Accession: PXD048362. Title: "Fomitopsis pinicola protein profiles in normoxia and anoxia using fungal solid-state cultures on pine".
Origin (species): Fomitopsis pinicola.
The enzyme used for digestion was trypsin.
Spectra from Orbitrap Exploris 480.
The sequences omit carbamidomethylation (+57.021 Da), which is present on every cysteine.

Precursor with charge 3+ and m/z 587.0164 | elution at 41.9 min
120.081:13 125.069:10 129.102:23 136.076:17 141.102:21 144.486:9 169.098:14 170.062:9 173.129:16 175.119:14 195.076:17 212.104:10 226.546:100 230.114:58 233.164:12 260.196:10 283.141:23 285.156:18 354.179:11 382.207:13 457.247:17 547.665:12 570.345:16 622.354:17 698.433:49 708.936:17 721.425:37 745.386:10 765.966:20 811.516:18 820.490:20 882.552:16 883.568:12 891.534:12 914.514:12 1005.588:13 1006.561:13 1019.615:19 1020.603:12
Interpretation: TQIINGLHALPGQIRK
Reliability: 90%
Other candidates: none in contention
Elemental formula: C78H135N25O21
Calculated mass: 1758.0264 Da
Cleavages seen: 6 of 15
Neutral mass: 1758.027 Da
Residues the ladder does not order: T1-Q2, I4-L7, P11-K16
Peak annotations: 230.114 is b(2); 698.433 is y(6); 129.102 is y(1)-H2O; 1019.615 is y(9); 811.516 is y(7); 285.156 is internal ING; 708.936 is y(13)(2+); 882.552 is y(8); 212.104 is b(2)-H2O
Another precursor seems to contribute: APNAVVYAQLK [z=2] - 169.098 is b(2); 260.196 is y(2); 283.141 is b(3); 354.179 is b(4); 622.354 is y(5); 721.425 is y(6); 820.490 is y(7); 891.534 is y(8)